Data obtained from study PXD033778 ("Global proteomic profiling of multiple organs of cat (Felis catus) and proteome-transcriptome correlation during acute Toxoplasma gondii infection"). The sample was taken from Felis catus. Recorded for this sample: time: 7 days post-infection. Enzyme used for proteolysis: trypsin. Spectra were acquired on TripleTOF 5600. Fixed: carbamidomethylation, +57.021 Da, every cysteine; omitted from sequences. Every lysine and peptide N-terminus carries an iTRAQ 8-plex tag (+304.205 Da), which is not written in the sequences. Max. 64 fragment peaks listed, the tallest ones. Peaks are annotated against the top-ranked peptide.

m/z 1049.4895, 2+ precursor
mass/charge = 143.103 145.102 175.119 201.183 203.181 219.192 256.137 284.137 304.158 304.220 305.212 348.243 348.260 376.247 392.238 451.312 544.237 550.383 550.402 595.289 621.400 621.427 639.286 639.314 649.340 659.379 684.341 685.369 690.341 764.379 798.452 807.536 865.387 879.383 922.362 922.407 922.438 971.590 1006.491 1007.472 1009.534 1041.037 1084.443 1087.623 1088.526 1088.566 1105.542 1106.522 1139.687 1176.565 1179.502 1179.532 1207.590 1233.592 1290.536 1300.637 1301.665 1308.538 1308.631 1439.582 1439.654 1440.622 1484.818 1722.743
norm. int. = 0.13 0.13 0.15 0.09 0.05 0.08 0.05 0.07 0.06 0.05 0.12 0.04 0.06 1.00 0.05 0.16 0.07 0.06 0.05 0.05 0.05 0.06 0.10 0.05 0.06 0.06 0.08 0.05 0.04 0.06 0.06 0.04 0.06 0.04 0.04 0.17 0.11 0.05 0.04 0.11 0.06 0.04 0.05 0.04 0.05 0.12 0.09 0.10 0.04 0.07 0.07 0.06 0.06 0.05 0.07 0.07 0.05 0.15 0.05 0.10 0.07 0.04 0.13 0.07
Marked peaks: 175.119 y1; 305.212 intact tag; 348.260 a1; 376.247 b1; 639.286 y4; 659.379 b3; 865.387 y6; 922.407 y7; 1176.565 b7; 1179.502 y9; 1233.592 b8; 1290.536 y10-H2O; 1308.538 y10; 1439.582 y11; 1722.743 y13
Suggested sequence: APWMEQEGPEYWDR
How sure: confident
Not ruled out: none found
Molecular formula: C88[13C]7H132N23[15N]O28S
Calculated monoisotopic mass: 2096.9569 Da
Precursor mass error: +3.6 ppm
Share of listed intensity explained: 41%
Bonds covered: 8 of 13
Neutral mass: 2096.964 Da
Residues whose order the peaks leave open: P2-W3, Q6-E7, P9-E10, Y11-D13